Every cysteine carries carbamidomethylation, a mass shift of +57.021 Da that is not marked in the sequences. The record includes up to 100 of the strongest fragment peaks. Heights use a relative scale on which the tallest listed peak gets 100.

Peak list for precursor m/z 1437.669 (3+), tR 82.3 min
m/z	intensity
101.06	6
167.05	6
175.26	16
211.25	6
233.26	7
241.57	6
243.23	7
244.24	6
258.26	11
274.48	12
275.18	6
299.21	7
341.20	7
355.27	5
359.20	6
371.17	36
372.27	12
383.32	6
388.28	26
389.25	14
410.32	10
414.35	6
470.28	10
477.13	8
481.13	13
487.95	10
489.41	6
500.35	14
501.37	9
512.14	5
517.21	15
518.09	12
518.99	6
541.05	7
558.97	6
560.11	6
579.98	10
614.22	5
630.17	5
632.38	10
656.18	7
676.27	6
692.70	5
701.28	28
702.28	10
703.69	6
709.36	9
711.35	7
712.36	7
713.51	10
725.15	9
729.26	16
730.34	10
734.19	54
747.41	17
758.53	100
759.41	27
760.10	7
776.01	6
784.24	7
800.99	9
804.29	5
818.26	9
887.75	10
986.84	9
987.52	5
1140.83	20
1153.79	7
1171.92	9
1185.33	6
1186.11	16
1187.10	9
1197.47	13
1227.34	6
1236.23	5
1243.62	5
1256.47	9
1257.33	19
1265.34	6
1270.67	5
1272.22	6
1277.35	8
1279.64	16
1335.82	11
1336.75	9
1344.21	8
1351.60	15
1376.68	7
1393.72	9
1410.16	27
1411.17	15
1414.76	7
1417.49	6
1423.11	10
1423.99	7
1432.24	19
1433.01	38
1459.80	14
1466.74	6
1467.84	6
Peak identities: y1 (175.26), y2 (274.48), y3 (388.28), y4 (517.21), y6 (701.28), y7 (758.53), y12 (1256.47), y14 (1466.74), y14^2+ (734.19), y19^2+ (986.84), y26^2+ (1410.16), y27^2+ (1459.80), b5 (632.38), b6 (747.41), b7 (818.26), b12 (1393.72), b23^2+ (1344.21), b25^2+ (1423.11), b2-18 (243.23), b3-18 (371.17), b5-18 (614.22), b6-18 (729.26), b12-17 (1376.68), a2 (233.26), y4-17 or b4-18 (500.35), b22^2+ or y24^2+ (1279.64), b3-18 M+1 (372.27), y6 M+1 (702.28), y7 M+1 (759.41), y14 M+1 (1467.84)
Putative IDs:
1. EMQENDASM[+15.9949]QNVVFDYLHATAFQ[+0.9840]GTPLAQAVEGPSENVR: 0.40
2. EMQENDASM[+15.9949]QNVVFDYLHATAFQGTPLAQ[+0.9840]AVEGPSENVR: 0.35
3. EMQENDASM[+15.9949]QNVVFDYLHATAFQGTPLAQAVEGPSENVR selected as M+1: 0.05

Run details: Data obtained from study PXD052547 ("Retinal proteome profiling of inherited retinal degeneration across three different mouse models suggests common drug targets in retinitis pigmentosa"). Taxon: Mus musculus. Sample details: material: retina; genotype: RhoP23H/WT heterozygous; health: retinitis pigmentosa model (autosomal dominant). Enzymatic digestion was performed using trypsin. MS2 spectra: HCD, acquired on Orbitrap Fusion Lumos. MS2 resolution: low (0.5 m/z tolerance).